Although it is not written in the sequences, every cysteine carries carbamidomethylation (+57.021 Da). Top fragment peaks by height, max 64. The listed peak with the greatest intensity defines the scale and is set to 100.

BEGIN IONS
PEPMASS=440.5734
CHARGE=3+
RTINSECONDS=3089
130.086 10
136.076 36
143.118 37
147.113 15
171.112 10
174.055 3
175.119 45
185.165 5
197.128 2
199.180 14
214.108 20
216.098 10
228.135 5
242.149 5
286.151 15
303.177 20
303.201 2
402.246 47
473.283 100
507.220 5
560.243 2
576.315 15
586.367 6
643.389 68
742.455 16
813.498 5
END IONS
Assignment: GATNYAVGLAVQR
Conf.: near certain
Modifications: none; Matched intensity: 83%; Bonds covered: 8 of 12; Precursor neutral mass: 1318.698 Da; Order not fixed by the main ion series: G1-Y5
Peak assignments:
m/z 136.076: imm Y
m/z 143.118: int(AV-CO)
m/z 171.112: int(AV)
m/z 175.119: y1+
m/z 216.098: int(TN)
m/z 228.135: int(VQ)
m/z 242.149: int(GLA)
m/z 286.151: y2-NH3+
m/z 303.177: y2+
m/z 402.246: y3+
m/z 473.283: y4+
m/z 507.220: b5+
m/z 560.243: b6-H2O+
m/z 586.367: y5+
m/z 643.389: y6+
m/z 742.455: y7+
m/z 813.498: y8+

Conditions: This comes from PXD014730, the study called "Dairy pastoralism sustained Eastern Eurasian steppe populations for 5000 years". Experimental condition: organism: Homo sapiens (ancient); material: dental calculus; extract: demineralized, SP3 protein extraction. The protease here was trypsin. The mass spectrometer was Q Exactive.